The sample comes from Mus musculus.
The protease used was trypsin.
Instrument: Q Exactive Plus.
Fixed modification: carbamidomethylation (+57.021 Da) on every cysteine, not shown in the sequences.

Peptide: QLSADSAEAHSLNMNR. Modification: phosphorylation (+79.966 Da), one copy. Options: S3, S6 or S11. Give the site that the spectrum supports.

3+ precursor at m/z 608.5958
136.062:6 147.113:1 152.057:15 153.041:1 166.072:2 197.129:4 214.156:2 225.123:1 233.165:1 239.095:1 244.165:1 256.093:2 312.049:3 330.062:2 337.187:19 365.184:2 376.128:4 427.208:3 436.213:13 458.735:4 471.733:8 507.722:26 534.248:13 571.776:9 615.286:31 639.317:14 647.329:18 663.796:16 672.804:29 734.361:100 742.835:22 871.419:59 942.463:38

The modification is on S3: QLS[+79.9663]ADSAEAHSLNMNR. The ion evidence from y11++ at 615.286 and y12++ at 672.804 matches a modified S3 and not a modification on S6. There is a fit between y6 at 734.361, y7 at 871.419 and y8 at 942.463 and S3, and none between y6 at 734.361, y7 at 871.419 and y8 at 942.463 and S11.

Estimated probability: 90%
Alternatives: QLSADS[+79.9663]AEAHSLNMNR 5%
Fragment matches (best match):
- 214.156: a2
- 225.123: b2-NH3
- 427.208: y7-H2O++
- 436.213: y7++
- 471.733: y8++
- 534.248: y4
- 571.776: y10++
- 615.286: y11++
- 647.329: y5
- 663.796: y12-H2O++
- 672.804: y12++
- 734.361: y6
- 742.835: y14-H3PO4++
- 871.419: y7
- 942.463: y8